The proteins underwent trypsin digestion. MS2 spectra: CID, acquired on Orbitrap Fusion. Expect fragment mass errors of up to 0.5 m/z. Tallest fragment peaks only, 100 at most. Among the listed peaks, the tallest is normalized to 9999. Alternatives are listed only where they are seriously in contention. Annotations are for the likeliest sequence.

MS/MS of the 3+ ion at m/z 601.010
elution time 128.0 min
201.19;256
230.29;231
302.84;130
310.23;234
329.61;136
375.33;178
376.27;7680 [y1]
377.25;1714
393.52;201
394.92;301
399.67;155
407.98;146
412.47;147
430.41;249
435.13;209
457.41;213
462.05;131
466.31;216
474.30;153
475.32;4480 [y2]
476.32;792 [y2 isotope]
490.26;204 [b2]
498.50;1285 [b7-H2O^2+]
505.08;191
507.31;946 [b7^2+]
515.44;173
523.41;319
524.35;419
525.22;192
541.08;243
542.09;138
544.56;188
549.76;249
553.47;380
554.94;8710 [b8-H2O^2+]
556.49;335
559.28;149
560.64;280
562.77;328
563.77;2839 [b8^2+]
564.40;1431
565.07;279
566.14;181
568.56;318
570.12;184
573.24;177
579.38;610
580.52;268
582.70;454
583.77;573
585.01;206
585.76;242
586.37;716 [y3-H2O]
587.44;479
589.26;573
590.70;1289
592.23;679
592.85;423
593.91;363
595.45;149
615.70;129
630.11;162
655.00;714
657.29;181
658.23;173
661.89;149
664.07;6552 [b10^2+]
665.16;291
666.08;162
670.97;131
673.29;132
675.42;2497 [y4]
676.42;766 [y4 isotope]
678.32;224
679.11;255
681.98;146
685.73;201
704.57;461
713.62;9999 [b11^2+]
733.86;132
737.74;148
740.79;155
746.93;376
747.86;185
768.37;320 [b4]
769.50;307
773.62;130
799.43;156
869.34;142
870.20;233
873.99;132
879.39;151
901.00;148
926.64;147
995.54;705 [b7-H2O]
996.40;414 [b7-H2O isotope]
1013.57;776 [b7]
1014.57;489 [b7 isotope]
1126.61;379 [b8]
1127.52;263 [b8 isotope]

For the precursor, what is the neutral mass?
Taking the proton mass 1.00728 off the m/z and then multiplying by 3 gives 1800.008 Da.

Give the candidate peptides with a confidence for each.
[TMT6plex]-FLDYTGSLAEVK[TMT6plex] - very high, 99%